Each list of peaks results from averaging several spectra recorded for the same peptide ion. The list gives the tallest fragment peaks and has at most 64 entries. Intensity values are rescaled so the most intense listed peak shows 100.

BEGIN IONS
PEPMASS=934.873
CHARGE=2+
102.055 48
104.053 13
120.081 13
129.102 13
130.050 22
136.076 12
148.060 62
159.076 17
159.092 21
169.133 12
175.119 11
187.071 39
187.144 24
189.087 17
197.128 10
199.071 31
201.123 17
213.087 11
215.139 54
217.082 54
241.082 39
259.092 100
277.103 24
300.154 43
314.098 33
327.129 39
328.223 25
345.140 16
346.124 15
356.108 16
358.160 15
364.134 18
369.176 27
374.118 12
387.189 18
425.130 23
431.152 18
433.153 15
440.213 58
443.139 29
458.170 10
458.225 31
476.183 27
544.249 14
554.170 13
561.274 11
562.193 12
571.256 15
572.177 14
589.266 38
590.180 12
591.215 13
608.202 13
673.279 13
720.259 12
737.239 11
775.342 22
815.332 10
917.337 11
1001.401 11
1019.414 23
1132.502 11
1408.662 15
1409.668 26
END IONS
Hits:
* DAISAMWDELEEDSEE [55%]
* DAISAMWDELEEN[Deamidated]SEE [35%]
Peak assignments, assuming the first: 148.06 is y(1); 277.10 is y(2); 364.13 is y(3); 608.20 is y(5); 737.24 is y(6); 187.07 is b(2); 300.15 is b(3); 387.19 is b(4); 458.23 is b(5); 589.27 is b(6); 775.34 is b(7); 1019.41 is b(9); 1132.50 is b(10); 130.05 is y(1)-H2O; 259.09 is y(2)-H2O; 346.12 is y(3)-H2O; 369.18 is b(4)-H2O; 440.21 is b(5)-H2O; 571.26 is b(6)-H2O; 1001.40 is b(9)-H2O; 159.08 is a(2); 561.27 is a(6); 189.09 is int SE-CO; 199.07 is int SE-H2O; 201.12 is int IS; 217.08 is int SE; 356.11 is int EED-H2O; 358.16 is int DEL; 374.12 is int EED; 431.15 is int WDE; 433.15 is int MWD; 562.19 is int MWDE; 102.06 is Imm-E; 104.05 is Imm-M; 159.09 is Imm-W

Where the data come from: Species: Escherichia coli. Fragmentation was carried out by HCD.